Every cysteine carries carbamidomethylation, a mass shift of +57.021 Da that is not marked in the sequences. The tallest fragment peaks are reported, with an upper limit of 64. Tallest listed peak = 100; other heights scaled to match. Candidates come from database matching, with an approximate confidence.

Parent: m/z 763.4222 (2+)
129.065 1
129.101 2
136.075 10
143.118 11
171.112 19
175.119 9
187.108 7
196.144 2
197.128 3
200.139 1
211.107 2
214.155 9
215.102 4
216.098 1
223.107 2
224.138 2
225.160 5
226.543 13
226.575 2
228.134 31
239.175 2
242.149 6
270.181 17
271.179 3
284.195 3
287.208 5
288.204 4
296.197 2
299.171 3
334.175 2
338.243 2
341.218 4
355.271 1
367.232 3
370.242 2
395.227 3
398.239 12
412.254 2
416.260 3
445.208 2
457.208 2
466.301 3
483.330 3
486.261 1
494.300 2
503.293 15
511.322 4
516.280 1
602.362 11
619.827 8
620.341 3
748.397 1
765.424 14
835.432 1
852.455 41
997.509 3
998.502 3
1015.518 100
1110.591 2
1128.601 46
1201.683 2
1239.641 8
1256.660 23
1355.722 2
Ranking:
1. GLVQIYSYVSQLR, probability 0.99
Modifications: none | Precursor error: -0.1 ppm | Matched intensity: 83% | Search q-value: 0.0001 | Protein match: 5'-nucleotidase/2',3'-cyclic phosphodiesterase-like hydrolase (Ferpe_1001, H9UC67) | Position in protein: 54-66 | Taxon: Fervidobacterium pennivorans
Fragment matches:
129.065 1 unknown
129.101 2 unknown
136.075 10 imm(Y)
143.118 11 a2
171.112 19 b2
175.119 9 y1
187.108 7 internal VS
196.144 2 unknown
197.128 3 unknown
200.139 1 internal VQ-CO
211.107 2 unknown
214.155 9 internal QI-CO
215.102 4 unknown
216.098 1 internal SQ
223.107 2 unknown
224.138 2 unknown
225.160 5 unknown
226.543 13 unknown
226.575 2 unknown
228.134 31 internal VQ
239.175 2 unknown
242.149 6 internal QI
270.181 17 b3
271.179 3 y2-NH3
284.195 3 unknown
287.208 5 unknown
288.204 4 y2
296.197 2 unknown
299.171 3 unknown
334.175 2 unknown
338.243 2 unknown
341.218 4 internal LVQ
355.271 1 unknown
367.232 3 unknown
370.242 2 a4
395.227 3 unknown
398.239 12 b4
412.254 2 unknown
416.260 3 y3
445.208 2 unknown
457.208 2 unknown
466.301 3 unknown
483.330 3 a5
486.261 1 y4-NH3
494.300 2 b5-NH3
503.293 15 y4
511.322 4 b5
516.280 1 unknown
602.362 11 y5
619.827 8 y10-H2O++
620.341 3 unknown
748.397 1 y6-NH3
765.424 14 y6
835.432 1 y7-NH3
852.455 41 y7
997.509 3 y8-H2O
998.502 3 unknown
1015.518 100 y8
1110.591 2 unknown
1128.601 46 y9
1201.683 2 unknown
1239.641 8 y10-NH3
1256.660 23 y10
1355.722 2 y11

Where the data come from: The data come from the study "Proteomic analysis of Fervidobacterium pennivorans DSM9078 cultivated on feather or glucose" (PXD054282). The sample comes from Fervidobacterium pennivorans DSM 9078. Experimental condition: strain: DSM 9078; genome: CP003260. Proteins were cut into peptides with trypsin. Instrument | Orbitrap Exploris 480.